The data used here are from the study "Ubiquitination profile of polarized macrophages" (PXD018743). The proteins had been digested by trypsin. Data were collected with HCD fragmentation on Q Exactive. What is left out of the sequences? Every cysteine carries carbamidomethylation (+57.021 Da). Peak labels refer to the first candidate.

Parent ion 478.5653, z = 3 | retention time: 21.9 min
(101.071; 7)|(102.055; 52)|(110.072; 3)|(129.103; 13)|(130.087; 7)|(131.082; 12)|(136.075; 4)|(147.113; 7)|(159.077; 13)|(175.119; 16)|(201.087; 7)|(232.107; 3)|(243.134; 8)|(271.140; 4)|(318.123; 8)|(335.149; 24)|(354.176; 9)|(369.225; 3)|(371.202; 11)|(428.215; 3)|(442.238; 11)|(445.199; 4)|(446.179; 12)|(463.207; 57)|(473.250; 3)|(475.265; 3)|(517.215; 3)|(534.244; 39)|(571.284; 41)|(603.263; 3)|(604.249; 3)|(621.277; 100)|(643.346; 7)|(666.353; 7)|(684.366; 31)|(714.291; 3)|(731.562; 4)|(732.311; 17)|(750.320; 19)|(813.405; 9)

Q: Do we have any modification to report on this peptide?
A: Yes, it is modified: a diglycine remnant of ubiquitin on K1.

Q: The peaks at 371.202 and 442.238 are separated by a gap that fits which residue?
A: That is a gap of 71.036, so it matches alanine (A) (residue mass 71.037).

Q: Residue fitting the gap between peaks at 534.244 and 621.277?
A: The step is 87.033; serine (S) has residue mass 87.032 and matches it.

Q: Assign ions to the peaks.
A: [(175.119, "y1"), (335.149, "y2"), (463.207, "y3"), (232.107, "y3++"), (534.244, "y4"), (621.277, "y5"), (750.320, "y6"), (371.202, "b2"), (442.238, "b3"), (571.284, "b4"), (684.366, "b5"), (813.405, "b6"), (318.123, "y2-NH3"), (445.199, "y3-H2O"), (446.179, "y3-NH3"), (517.215, "y4-NH3"), (603.263, "y5-H2O"), (604.249, "y5-NH3"), (732.311, "y6-H2O"), (354.176, "b2-NH3"), (666.353, "b5-H2O"), (131.082, "int. SA-CO"), (159.077, "int. SA"), (201.087, "int. AE"), (243.134, "int. EL"), (101.071, "imm. Q"), (102.055, "imm. E")]

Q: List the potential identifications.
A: K(gg)QAELESAQCR (near certain)

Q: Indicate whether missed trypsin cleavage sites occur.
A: No.

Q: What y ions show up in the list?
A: y1, y2, y3, y4, y5 and y6.